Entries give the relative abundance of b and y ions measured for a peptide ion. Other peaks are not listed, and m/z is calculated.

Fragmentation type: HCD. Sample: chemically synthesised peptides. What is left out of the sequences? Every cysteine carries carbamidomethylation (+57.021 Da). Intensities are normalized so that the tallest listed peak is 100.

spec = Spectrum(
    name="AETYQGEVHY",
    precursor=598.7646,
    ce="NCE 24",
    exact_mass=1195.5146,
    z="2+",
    mz=[182.081,201.087,302.135,319.140,366.669,418.208,448.201,465.198,498.725,508.228,547.251,563.246,593.257,604.273,650.278,732.331,779.321,878.389,895.394,996.442,1015.448,1125.485],
    intensity=[4.9,98.3,47.5,30.5,10.8,18.1,15.1,6.3,45.4,2.4,7.4,5.4,8.3,100.0,2.0,66.5,2.8,2.3,60.0,93.2,1.6,1.6],
    ann=["y1","b2","b3","y2","y6 2+","y3","y7 2+","b4","y8 2+","b9 2+","y4","y9 2+","b5","y5","b6","y6","b7","b8","y7","y8","b9","y9"]
)

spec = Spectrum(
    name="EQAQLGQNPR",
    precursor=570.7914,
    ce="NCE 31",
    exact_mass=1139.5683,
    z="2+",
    mz=[175.119,258.108,272.172,329.146,386.215,457.204,514.273,684.379,812.437,883.474],
    intensity=[12.1,38.4,55.8,11.2,32.5,8.5,17.4,100.0,47.4,96.8],
    ann=["y1","b2","y2","b3","y3","b4","y4","y6","y7","y8"]
)

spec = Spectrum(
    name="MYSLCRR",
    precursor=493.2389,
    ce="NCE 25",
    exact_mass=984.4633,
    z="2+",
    mz=[175.119,295.111,302.671,346.187,382.143,427.719,491.251,691.367,811.359],
    intensity=[100.0,78.4,9.3,37.1,25.8,72.6,12.7,45.6,54.5],
    ann=["y1","b2","y4 2+","y5 2+","b3","y6 2+","y3","y5","b6"]
)

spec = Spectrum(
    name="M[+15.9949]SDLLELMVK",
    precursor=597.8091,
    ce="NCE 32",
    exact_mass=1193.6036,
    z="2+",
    mz=[147.113,235.075,246.181,350.102,377.222,423.262,463.186,490.306,576.270,619.348,705.312,732.432,818.396,845.516,949.437,960.543,1047.575],
    intensity=[45.4,65.5,42.7,48.4,36.2,3.5,18.0,44.0,4.6,78.1,5.3,100.0,6.5,46.8,1.9,50.3,34.1],
    ann=["y1","b2","y2","b3","y3","y7 2+","b4","y4","b5","y5","b6","y6","b7","y7","b8","y8","y9"]
)

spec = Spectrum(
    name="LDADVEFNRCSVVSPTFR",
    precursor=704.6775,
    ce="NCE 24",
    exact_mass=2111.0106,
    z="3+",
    mz=[175.119,229.118,260.648,300.155,304.164,415.182,514.251,520.288,604.814,607.320,654.288,661.835,703.822,706.388,735.370,753.356,799.891,805.457,849.425,892.489,906.939,942.457,999.971,1052.519,1406.637],
    intensity=[7.5,49.3,4.2,13.6,3.8,23.4,13.4,27.5,7.9,41.1,12.8,20.9,13.8,58.5,50.4,8.9,100.0,10.7,53.1,4.0,48.3,89.4,51.7,4.0,3.2],
    ann=["y1","b2","y4 2+","b3","y5 2+","b4","b5","y4","y10 2+","y5","b11 2+","y11 2+","b12 2+","y6","y12 2+","b13 2+","y13 2+","y7","y14 2+","y8","y15 2+","y16 2+","y17 2+","y9","b12"]
)

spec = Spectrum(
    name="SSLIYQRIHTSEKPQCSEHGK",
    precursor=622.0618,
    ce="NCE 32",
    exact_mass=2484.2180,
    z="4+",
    mz=[147.113,175.071,204.134,288.155,341.193,471.709,535.756,564.303,598.629,641.315,694.317,695.669,733.364,761.371,771.059,942.410],
    intensity=[13.5,16.1,16.0,16.0,8.9,10.2,9.4,4.9,6.1,16.2,12.0,100.0,48.2,6.4,14.4,34.4],
    ann=["y1","b2","y2","b3","y3","y8 2+","y9 2+","b5","y15 3+","y16 3+","y12 2+","y17 3+","y18 3+","b19 3+","y19 3+","y8"]
)

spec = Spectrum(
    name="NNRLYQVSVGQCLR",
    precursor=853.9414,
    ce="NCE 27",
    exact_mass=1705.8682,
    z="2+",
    mz=[175.119,385.194,448.234,633.314,661.342,819.414,888.469,918.483,1046.541,1074.569,1209.604,1322.688],
    intensity=[72.0,67.0,12.5,24.5,14.8,100.0,65.7,41.2,17.7,47.3,44.2,52.4],
    ann=["y1","b3","y3","y5","b5","y7","b7","y8","y9","b9","y10","y11"]
)

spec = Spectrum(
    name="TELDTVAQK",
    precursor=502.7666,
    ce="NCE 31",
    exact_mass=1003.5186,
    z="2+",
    mz=[147.113,231.098,275.171,344.182,346.208,445.277,459.209,546.325,659.325,661.352,774.436,903.478],
    intensity=[22.2,100.0,12.6,6.6,28.8,10.1,7.7,19.5,5.8,46.9,98.1,7.7],
    ann=["y1","b2","y2","b3","y3","y4","b4","y5","b6","y6","y7","y8"]
)

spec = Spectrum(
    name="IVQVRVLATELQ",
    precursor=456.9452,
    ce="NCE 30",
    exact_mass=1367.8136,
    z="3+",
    mz=[147.076,213.160,260.160,465.274,555.338,578.838,628.372,929.541],
    intensity=[71.5,26.3,27.0,28.7,9.1,100.0,31.6,34.7],
    ann=["y1","b2","y2","y8 2+","b10 2+","y10 2+","y11 2+","y8"]
)

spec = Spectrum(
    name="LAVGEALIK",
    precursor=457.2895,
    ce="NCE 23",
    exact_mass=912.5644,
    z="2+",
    mz=[147.113,185.128,260.197,284.197,341.218,365.229,373.281,400.747,444.318,470.261,541.298,573.361,630.382,654.382,729.451,800.488],
    intensity=[5.9,75.0,2.7,10.6,0.7,24.7,1.0,2.8,3.0,2.2,1.2,4.3,55.0,2.0,100.0,28.3],
    ann=["y1","b2","y2","b3","b4","y7 2+","y3","y8 2+","y4","b5","b6","y5","y6","b7","y7","y8"]
)

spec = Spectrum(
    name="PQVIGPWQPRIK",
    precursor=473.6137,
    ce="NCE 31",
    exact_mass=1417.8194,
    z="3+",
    mz=[147.113,226.119,257.179,260.197,321.208,325.187,414.248,416.298,438.271,462.774,491.285,495.293,513.351,547.827,580.322,592.345,597.361,636.864,641.409,661.391,778.425,827.489,906.483,924.541,981.563,1094.647,1193.715],
    intensity=[4.5,29.3,9.7,1.8,0.5,20.2,1.0,2.2,9.0,13.5,23.9,30.3,100.0,10.3,1.4,10.9,8.0,0.8,24.1,3.4,5.3,9.9,0.4,3.7,10.4,3.2,0.2],
    ann=["y1","b2","y4 2+","y2","y5 2+","b3","y6 2+","y3","b4","y7 2+","y8 2+","b5","y4","y9 2+","b10 2+","b6","y10 2+","b11 2+","y5","y11 2+","b7","y6","b8","y7","y8","y9","y10"]
)

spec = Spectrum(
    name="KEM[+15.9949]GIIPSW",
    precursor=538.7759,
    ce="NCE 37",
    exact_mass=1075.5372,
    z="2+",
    mz=[205.097,258.145,292.129,389.182,405.180,462.202,502.266,575.286,615.350,688.370,785.423,872.455],
    intensity=[77.9,10.0,98.4,98.1,6.7,7.3,6.9,81.5,2.8,100.0,2.1,10.6],
    ann=["y1","b2","y2","y3","b3","b4","y4","b5","y5","b6","b7","b8"]
)

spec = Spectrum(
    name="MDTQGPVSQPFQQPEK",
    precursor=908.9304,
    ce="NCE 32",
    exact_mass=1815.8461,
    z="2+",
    mz=[147.113,247.075,276.155,348.122,373.208,476.181,501.256,533.202,629.325,642.833,671.344,729.324,776.394,816.356,873.446,944.414,1001.505,1088.537,1187.605,1284.658,1341.680],
    intensity=[9.8,29.2,4.0,12.5,61.7,5.4,34.3,10.0,10.8,4.7,0.9,3.2,5.5,1.3,100.0,3.2,5.6,36.0,5.1,26.9,31.1],
    ann=["y1","b2","y2","b3","y3","b4","y8 2+","b5","y5","y11 2+","y12 2+","b7","y6","b8","y7","b9","y8","y9","y10","y11","y12"]
)

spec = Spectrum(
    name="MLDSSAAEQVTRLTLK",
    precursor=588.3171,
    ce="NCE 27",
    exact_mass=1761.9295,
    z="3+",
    mz=[147.113,245.132,260.197,360.159,447.191,579.846,615.364,658.880,702.396,731.477,759.910,816.452,830.546,958.604,1087.647],
    intensity=[10.1,14.6,1.9,4.0,0.7,3.3,5.6,9.1,16.0,0.9,100.0,35.5,1.0,1.2,1.1],
    ann=["y1","b2","y2","b3","b4","y10 2+","y11 2+","y12 2+","y13 2+","y6","y14 2+","y15 2+","y7","y8","y9"]
)